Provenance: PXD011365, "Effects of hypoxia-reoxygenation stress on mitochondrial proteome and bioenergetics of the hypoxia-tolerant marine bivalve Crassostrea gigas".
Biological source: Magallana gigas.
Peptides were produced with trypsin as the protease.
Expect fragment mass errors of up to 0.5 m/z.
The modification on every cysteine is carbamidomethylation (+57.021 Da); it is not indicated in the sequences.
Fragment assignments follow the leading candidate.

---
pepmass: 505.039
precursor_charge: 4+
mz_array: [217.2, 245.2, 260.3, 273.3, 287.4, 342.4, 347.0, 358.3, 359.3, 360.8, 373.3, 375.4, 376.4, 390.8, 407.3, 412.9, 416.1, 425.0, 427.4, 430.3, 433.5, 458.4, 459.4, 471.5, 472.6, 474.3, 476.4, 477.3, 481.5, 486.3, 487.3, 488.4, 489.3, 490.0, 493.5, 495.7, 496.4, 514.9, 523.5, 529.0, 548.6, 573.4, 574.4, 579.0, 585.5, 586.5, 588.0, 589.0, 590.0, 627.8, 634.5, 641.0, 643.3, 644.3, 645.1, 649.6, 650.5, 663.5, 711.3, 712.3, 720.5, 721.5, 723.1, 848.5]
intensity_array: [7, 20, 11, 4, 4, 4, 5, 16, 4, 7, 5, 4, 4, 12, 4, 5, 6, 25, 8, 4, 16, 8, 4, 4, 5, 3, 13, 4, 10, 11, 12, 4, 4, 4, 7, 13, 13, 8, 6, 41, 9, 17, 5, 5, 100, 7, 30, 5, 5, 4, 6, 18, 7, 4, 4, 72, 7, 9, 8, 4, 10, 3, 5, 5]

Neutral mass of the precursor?
2016.127 Da, the result of (m/z minus 1.00728) times 4.

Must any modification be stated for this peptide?
No, none to report.

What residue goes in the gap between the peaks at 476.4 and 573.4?
Gap of 97.0 observed, consistent with residue mass 97.1 for proline (P).

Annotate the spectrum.
260.3: y2; 358.3: b3-NH3; 359.3: b3-NH3 isotope; 390.8: y10+++; 425.0: b7++; 433.5: y11+++; 458.4: b4-H2O; 471.5: y8++; 476.4: b4; 477.3: b4 isotope; 481.5: b8++; 529.0: y9++; 548.6: y14+++ or b14-H2O+++; 573.4: b5; 574.4: b5 isotope; 585.5: y10++; 649.6: y11++; 720.5: b6; 721.5: b6 isotope; 723.1: y12++; 848.5: b7

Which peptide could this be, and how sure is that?
#1 KVFTPFQLDEEVVKPIK (almost certain)